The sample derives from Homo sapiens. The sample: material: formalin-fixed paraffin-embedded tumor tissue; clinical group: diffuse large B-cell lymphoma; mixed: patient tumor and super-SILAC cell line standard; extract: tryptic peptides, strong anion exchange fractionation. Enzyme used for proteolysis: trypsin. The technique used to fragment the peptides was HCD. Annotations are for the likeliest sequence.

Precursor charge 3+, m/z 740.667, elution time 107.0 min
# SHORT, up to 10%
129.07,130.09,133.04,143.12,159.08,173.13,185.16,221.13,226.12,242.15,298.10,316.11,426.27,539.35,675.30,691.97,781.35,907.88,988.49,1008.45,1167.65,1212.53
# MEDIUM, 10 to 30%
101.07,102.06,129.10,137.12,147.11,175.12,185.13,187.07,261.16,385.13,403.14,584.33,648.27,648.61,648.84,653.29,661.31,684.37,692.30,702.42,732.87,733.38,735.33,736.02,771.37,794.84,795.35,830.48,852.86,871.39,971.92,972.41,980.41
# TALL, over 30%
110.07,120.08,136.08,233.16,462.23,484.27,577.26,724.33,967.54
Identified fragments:
175.12 y1 +R
462.23 y4 +GTE
577.26 y5 +N[Deamidated]
724.33 y6 +F
871.39 y7 +F
1008.45 y8 +H
794.84 y12^2
980.41 y15^2 +QQD
261.16 b2 +FL
1212.53 b9
675.30 b10^2 +H
907.88 y14-NH3^2
233.16 a2
159.08 int(GT)
242.15 int(LQ)
298.10 int(C[Carbamidomethyl]H)
403.14 int(N[Deamidated]GTE)
101.07 immonium Q
102.06 immonium E
110.07 immonium H
120.08 immonium F
133.04 immonium C(cam)
136.08 immonium Y
795.35 y12^2 M+1
Putative peptide: FLQQDKYEC[Carbamidomethyl]HFFN[Deamidated]GTER
Reliability: confident, 99%
Mods: carbamidomethylation on C9 and deamidation on N13
Monoisotopic mass: 2218.9742 Da
Explained intensity: 52%
Protein's organism: Homo sapiens
Measured neutral mass: 2218.979 Da